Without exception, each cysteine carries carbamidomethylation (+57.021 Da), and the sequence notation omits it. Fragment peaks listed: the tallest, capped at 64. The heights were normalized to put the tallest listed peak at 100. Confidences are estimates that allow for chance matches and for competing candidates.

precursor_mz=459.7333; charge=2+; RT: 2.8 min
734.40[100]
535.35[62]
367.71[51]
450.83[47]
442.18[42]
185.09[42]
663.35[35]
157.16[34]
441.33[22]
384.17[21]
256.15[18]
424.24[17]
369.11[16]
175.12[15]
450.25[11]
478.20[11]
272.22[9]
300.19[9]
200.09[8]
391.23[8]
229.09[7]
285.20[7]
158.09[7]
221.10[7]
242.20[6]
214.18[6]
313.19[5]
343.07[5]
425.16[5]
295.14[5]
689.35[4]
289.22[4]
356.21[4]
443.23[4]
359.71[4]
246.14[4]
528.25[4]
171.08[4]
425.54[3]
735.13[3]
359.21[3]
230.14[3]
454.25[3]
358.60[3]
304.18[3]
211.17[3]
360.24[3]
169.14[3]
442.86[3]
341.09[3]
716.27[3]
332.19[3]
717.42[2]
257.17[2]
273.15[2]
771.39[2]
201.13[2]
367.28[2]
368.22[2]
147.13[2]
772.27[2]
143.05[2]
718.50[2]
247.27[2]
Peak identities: 175.12 [y1 +R], 304.18 [y2 +E], 391.23 [y3 +S], 478.20 [y4 +S], 535.35 [y5 +G], 663.35 [y6 +Q], 734.40 [y7 +A], 367.71 [y7++], 185.09 [b2 +AI], 256.15 [b3 +A], 384.17 [b4 +Q], 441.33 [b5 +G], 528.25 [b6 +S], 367.28 [b4-NH3], 157.16 [a2], 356.21 [a4], 424.24 [b5-NH3 or y8++], 450.83 [precursor-H2O++]
Top hit: AIAQGSSER
Reliability: 99%
Chemical formula: C36H63N13O15
Theoretical neutral mass: 917.4567 Da
Error: -5.0 ppm
Matched intensity: 67%
Protein match: ACT domain-containing protein (AB1Y20_003357, A0AB34JAN3)
Protein positions: 546-554
Organism: Prymnesium parvum
Measured neutral mass: 917.452 Da
Stretches of unproven order: A1-I2

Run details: The sample material stems from Prymnesium parvum. The sample: strain: 12B1; material: lyophilized cell pellet; extract: tryptic peptides (urea/SDS lysate). Proteolytic enzyme: trypsin. The instrument was Orbitrap Fusion, and the fragmentation method was CID. Fragment tolerance: 0.5 m/z.